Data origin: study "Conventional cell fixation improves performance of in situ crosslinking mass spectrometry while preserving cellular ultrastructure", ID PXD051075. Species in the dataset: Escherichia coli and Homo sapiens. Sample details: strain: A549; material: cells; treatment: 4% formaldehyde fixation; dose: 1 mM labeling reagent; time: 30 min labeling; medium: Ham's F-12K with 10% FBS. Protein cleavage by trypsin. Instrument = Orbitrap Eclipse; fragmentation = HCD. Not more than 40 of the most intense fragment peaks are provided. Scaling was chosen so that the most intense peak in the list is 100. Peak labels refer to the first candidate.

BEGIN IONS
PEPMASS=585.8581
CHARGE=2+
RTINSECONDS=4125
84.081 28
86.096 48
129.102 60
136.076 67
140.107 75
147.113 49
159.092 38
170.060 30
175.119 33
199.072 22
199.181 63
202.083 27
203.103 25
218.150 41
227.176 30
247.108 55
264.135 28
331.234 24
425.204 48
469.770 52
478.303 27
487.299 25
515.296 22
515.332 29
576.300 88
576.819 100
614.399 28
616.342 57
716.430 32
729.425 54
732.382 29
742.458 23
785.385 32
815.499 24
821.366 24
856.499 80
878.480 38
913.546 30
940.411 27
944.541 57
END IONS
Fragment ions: 147.113 = y1, 716.430 = y6, 815.499 = y7, 944.541 = y8, 227.176 = b2, 129.102 = y1-H2O, 199.181 = a2, 84.081 = Imm-K-NH3, 86.096 = Imm-L/I
Candidate sequences:
1. IIEVSGQK[+56.0262]IK 0.40